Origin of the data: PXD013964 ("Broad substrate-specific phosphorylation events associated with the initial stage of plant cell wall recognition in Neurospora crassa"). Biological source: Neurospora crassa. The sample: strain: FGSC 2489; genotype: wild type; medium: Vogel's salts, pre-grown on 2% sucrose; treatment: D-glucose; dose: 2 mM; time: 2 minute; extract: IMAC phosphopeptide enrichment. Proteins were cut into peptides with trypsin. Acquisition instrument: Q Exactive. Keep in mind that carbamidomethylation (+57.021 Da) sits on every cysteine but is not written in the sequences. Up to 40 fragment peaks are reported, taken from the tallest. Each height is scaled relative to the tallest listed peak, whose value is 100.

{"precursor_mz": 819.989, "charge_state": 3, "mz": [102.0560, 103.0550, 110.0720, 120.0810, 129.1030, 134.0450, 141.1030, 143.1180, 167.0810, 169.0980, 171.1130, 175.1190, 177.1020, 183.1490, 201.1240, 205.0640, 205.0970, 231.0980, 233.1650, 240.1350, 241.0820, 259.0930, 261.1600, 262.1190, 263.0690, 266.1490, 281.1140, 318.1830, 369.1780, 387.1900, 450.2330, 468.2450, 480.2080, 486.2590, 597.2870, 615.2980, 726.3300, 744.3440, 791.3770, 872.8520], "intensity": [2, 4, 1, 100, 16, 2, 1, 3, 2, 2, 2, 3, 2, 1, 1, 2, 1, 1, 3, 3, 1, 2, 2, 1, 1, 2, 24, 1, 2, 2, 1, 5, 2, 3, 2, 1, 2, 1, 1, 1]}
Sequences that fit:
- EEKVEEKEES[+79.9663]DEDM[+15.9949]GFGLFD, 0.90
Mods: phosphorylation on S10 and oxidation on M14; Chemical formula: C100H149N22O46PS; Calculated monoisotopic mass: 2456.9455 Da; Backbone bonds with an ion: 7 of 19; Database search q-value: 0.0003; Observed mass: 2456.945 Da; Order not fixed by the main ion series: K7-L18
Peak annotations:
102.0560	a1
120.0810	immonium F
134.0450	y1
143.1180	internal GL-CO
171.1130	internal GL
177.1020	internal GF-CO
205.0640	internal M[+15.9949]G
205.0970	internal GF
231.0980	a2
233.1650	internal LF-CO
241.0820	b2-H2O
259.0930	b2
261.1600	internal LF
262.1190	internal GFG
263.0690	internal DM[+15.9949]
281.1140	y2
318.1830	internal FGL
369.1780	b3-H2O
387.1900	b3
468.2450	b4-H2O
486.2590	b4
597.2870	b5-H2O
615.2980	b5
726.3300	b6-H2O
744.3440	b6